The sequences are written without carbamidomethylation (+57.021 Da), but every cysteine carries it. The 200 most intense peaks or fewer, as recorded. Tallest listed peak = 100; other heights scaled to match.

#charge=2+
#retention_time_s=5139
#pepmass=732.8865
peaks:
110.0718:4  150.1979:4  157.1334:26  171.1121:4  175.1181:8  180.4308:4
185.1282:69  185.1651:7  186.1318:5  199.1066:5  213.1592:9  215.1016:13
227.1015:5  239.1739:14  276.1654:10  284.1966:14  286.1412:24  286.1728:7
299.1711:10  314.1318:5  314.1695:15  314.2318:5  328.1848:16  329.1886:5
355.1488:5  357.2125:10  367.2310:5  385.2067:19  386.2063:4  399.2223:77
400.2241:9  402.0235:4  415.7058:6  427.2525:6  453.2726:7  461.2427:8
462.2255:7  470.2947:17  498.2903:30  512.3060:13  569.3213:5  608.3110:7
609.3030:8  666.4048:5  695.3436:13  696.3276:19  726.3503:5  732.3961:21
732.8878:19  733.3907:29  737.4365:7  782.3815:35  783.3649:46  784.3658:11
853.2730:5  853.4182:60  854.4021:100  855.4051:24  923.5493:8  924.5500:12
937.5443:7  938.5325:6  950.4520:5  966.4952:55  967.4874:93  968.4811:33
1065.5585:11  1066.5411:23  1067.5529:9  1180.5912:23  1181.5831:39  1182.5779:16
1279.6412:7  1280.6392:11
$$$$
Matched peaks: 175.1181 = y1 +R | 276.1654 = y2 +T | 462.2255 = y4 +GQ[Deamidated] | 609.3030 = y5 +F | 696.3276 = y6 +S | 783.3649 = y7 +S | 854.4021 = y8 +A | 967.4874 = y9 +I | 1066.5411 = y10 +V | 1181.5831 = y11 +D | 1280.6392 = y12 +V | 185.1282 = b2 +LA | 284.1966 = b3 +V | 399.2223 = b4 +D | 498.2903 = b5 +V | 950.4520 = y9-NH3 | 157.1334 = a2 | 470.2947 = a5 | 732.8878 = precursor++ | 171.1121 = int. AV | 185.1651 = int. VI-CO | 213.1592 = int. VI | 215.1016 = int. VD | 286.1412 = int. AVD | 314.1695 = int. VDV | 328.1848 = int. DVI | 385.2067 = int. AVDV | 427.2525 = int. VDVI | 186.1318 = b2 isotope | 329.1886 = int. DVI isotope | 386.2063 = int. AVDV isotope | 400.2241 = b4 isotope | 733.3907 = precursor++ isotope | 784.3658 = y7 isotope | 855.4051 = y8 isotope | 1067.5529 = y10 isotope | 1182.5779 = y11 isotope
Leading candidate: LAVDVIASSFGQ[Deamidated]TR (probable)
PTMs: deamidation on Q12
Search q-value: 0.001
Protein: Arginase-2, mitochondrial (Arg2, O08691)
Location: 314-327
Taxon: Mus musculus
Order not shown by the fragments: L1-A2, G11-Q12

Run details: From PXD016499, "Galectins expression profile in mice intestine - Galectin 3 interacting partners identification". This sample is of Mus musculus origin. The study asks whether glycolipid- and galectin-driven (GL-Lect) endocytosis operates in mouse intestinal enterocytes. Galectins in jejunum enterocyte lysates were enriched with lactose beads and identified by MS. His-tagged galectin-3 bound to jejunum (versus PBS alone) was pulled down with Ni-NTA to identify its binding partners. Sample conditions: strain: C57BL/6; material: jejunum enterocytes. Digest: trypsin. Tandem mass spectra were obtained by HCD.